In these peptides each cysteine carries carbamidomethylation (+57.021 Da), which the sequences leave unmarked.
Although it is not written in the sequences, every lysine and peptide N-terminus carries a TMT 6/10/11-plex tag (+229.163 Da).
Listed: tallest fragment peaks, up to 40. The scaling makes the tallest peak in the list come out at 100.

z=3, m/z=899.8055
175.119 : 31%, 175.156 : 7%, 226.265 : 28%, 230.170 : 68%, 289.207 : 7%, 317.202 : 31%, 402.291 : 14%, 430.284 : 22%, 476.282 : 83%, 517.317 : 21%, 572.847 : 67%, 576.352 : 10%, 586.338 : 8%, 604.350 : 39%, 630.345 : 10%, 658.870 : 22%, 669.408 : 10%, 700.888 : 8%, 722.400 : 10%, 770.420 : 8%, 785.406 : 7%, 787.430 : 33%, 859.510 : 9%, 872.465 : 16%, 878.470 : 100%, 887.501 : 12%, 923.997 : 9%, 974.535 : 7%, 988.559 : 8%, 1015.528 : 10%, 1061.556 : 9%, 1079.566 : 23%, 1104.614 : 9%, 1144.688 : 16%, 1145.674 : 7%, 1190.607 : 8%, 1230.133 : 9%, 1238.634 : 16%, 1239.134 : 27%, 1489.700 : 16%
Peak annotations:
175.119,y1
230.170,tag ion
289.207,a1
317.202,b1
402.291,a2
430.284,b2
476.282,y4
517.317,b3
572.847,y8++
576.352,a4
586.338,b4-H2O
604.350,b4
669.408,DKPV internal
770.420,b6-H2O
787.430,y7
859.510,a7
878.470,precursor-CH4SO+++
887.501,b7
974.535,b8
1061.556,b9
1144.688,y8
1190.607,b10
Likeliest peptide: SISSPSVSSETM(+15.99)DKPVDLSTR 0.99
Precursor error: +0.1 ppm
Intensity explained: 72%
Backbone bonds with an ion: 12 of 20
Order not shown by the fragments: P5-V7, T11-D13, P15-D17, L18-T20

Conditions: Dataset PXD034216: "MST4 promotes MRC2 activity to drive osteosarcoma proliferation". Sample: Homo sapiens. Conditions of this sample: strain: SaOS-2; material: osteosarcoma cells; tmt mix: MST4 overexpression and empty vector control, three replicates each. Digestion: trypsin. The instrument was Orbitrap Fusion, and the fragmentation method was HCD.